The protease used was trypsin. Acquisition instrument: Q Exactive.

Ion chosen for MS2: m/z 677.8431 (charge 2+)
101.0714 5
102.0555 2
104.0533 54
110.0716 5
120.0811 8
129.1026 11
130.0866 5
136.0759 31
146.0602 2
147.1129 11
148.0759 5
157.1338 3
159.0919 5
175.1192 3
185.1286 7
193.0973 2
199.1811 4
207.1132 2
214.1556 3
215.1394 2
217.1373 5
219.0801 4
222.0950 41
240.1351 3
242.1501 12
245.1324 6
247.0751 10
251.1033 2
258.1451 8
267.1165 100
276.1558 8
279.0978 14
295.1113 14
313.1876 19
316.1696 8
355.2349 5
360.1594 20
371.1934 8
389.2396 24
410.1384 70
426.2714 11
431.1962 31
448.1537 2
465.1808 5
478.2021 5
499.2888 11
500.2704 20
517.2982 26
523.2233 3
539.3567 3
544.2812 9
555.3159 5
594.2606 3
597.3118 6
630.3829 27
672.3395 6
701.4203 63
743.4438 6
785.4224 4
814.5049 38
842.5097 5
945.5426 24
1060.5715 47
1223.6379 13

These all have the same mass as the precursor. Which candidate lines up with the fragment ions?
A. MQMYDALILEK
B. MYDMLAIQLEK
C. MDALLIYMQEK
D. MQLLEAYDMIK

MYDMLAIQLEK (B).

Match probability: 99%
Peak identities:
267.1165 a2
410.1384 b3
701.4203 y6
104.0533 imm M
1060.5715 y9
814.5049 y7
136.0759 imm Y
431.1962 internal DMLA
630.3829 y5
517.2982 y4
945.5426 y8
389.2396 y3
360.1594 internal DML
500.2704 y4-NH3
313.1876 internal AIQ
279.0978 internal YD
295.1113 b2
1223.6379 y10
242.1501 internal IQ
147.1129 y1
129.1026 y1-H2O
426.2714 internal LAIQ
499.2888 y4-H2O
247.0751 internal DM
316.1696 internal MLA
276.1558 y2
258.1451 y2-H2O
371.1934 internal QLE
185.1286 internal LA
245.1324 internal ML
355.2349 internal IQL
130.0866 y1-NH3
217.1373 internal ML-CO
101.0714 imm Q
219.0801 internal DM-CO
157.1338 internal LA-CO
214.1556 internal IQ-CO
523.2233 internal YDML
102.0555 imm E
251.1033 internal YD-CO